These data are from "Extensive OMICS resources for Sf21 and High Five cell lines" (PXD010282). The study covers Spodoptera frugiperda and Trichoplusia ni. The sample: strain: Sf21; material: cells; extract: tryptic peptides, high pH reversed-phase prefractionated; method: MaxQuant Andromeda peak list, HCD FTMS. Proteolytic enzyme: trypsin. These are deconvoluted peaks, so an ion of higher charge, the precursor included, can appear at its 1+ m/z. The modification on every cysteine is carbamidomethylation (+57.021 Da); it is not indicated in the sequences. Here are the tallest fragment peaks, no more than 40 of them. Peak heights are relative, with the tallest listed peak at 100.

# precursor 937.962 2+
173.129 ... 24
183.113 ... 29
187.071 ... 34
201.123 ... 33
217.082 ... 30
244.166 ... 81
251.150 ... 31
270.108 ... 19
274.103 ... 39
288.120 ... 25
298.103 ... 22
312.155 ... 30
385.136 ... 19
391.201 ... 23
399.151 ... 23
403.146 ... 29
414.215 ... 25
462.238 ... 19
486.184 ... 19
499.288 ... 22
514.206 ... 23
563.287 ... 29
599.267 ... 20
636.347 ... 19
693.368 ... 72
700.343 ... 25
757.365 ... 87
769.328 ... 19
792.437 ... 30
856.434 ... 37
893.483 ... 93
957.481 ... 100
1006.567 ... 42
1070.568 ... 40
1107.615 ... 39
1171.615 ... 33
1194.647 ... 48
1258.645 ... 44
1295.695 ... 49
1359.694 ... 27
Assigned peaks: 957.481 [y9+], 893.483 [y9-CH4SO+], 757.365 [y7+], 244.166 [y2+], 693.368 [y7-CH4SO+], 1295.695 [y13-CH4SO+], 1194.647 [y12-CH4SO+], 1258.645 [y12+], 1006.567 [y10-CH4SO+], 1070.568 [y10+], 274.103 [internal SEG], 1107.615 [y11-CH4SO+], 856.434 [y8+], 187.071 [internal EG], 1171.615 [y11+], 201.123 [b2+], 217.082 [internal SE], 312.155 [b3-H2O+], 792.437 [y8-CH4SO+], 403.146 [internal SEGE], 183.113 [b2-H2O+], 563.287 [y5+], 1359.694 [y13+], 288.120 [internal GET], 700.343 [y6+], 173.129 [a2+], 391.201 [y3+], 499.288 [y5-CH4SO+], 599.267 [b6-H2O+], 462.238 [y4+], 636.347 [y6-CH4SO+], 270.108 [internal GET-H2O]
Best hit: LSEGETSTITVGHTAM[Oxidation]PK
Certainty: 99%
Elemental formula: C78H131N21O30S; Theoretical neutral mass: 1873.9091 Da; Matched intensity: 88%; Residues whose order the peaks leave open: L1-S2, E3-E5, P17-K18